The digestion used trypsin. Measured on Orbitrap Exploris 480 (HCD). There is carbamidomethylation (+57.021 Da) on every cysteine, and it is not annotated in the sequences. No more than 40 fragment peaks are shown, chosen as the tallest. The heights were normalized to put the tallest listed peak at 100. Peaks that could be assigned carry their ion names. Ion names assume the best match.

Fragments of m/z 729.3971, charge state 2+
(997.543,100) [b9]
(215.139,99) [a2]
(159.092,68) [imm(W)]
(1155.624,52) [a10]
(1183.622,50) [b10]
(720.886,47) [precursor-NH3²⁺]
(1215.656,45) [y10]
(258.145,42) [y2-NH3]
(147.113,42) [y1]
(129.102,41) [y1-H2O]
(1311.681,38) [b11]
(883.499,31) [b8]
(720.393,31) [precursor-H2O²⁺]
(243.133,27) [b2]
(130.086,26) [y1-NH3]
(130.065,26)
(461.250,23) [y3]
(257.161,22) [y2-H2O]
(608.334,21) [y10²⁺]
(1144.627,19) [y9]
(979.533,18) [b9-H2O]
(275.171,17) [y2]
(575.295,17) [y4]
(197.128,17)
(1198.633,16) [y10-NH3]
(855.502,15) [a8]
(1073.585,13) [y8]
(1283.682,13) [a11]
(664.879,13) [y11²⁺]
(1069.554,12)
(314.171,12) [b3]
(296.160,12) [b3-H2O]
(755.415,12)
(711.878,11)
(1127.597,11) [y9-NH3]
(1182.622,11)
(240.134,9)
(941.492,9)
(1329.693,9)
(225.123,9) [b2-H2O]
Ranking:
* EIAAQRTINWQK | 0.99
Modified residues: none; Share of listed intensity explained: 90%; Bonds covered: 8 of 11; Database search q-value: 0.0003; Termini: one end was not made by the enzyme; Residues the ladder does not order: Q5-I8